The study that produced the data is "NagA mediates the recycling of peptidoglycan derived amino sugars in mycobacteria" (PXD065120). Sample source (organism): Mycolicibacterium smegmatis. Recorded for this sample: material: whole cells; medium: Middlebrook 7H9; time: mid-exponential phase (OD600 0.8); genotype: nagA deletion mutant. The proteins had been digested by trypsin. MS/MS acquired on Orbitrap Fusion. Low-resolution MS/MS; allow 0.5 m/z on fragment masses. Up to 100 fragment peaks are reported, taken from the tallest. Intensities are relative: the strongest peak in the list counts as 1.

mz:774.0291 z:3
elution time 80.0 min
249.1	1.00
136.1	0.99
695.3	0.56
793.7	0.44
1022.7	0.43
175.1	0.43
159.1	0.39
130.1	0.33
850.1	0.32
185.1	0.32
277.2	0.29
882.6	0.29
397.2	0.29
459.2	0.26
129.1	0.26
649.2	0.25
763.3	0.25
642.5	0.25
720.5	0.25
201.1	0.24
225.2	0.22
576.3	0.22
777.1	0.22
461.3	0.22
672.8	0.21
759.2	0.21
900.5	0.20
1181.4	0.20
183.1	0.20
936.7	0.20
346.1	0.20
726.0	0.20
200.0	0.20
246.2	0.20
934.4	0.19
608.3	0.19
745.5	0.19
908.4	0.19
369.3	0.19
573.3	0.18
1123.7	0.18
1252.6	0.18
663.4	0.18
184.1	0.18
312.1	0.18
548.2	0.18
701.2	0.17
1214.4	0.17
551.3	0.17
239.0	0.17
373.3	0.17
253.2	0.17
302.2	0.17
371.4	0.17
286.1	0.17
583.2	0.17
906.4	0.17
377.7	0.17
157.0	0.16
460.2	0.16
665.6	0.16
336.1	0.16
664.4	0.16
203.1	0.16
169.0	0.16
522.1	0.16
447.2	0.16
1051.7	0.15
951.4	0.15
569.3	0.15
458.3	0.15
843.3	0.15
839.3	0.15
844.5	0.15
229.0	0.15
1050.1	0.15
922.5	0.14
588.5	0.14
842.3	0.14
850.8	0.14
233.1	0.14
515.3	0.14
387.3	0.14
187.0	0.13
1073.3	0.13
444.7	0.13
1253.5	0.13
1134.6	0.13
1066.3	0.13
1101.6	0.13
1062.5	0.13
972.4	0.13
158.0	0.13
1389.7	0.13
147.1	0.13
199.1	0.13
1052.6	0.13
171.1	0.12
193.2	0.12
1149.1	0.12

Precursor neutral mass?
Take the m/z, subtract 1.00728, multiply what remains by 3, and you get 2319.065 Da.

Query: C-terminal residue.
R = arginine.

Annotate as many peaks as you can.
  175.1 y1
  461.3 y4
  608.3 y5
  951.4 y8
  1181.4 y10
  1252.6 y11
  1389.7 y12
  695.3 y12++
  793.7 y14++
  850.1 y15++
  1022.7 y18++
  277.2 b2
  934.4 y8-NH3
  249.1 a2
  136.1 Y immonium
  1253.5 y11 isotope

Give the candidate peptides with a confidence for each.
1. YLTEDLPVHADDLTEFNGDR: 0.99

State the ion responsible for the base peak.
The signal at m/z 249.1 is annotated a2: the first 2 residues (YL), charge 1+, minus CO.

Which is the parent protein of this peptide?
Proteasome-associated ATPase (mpa, A0QZ54), residues 456 to 475.

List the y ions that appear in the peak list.
y1, y4, y5, y8, y10, y11, y12, y14, y15 and y18.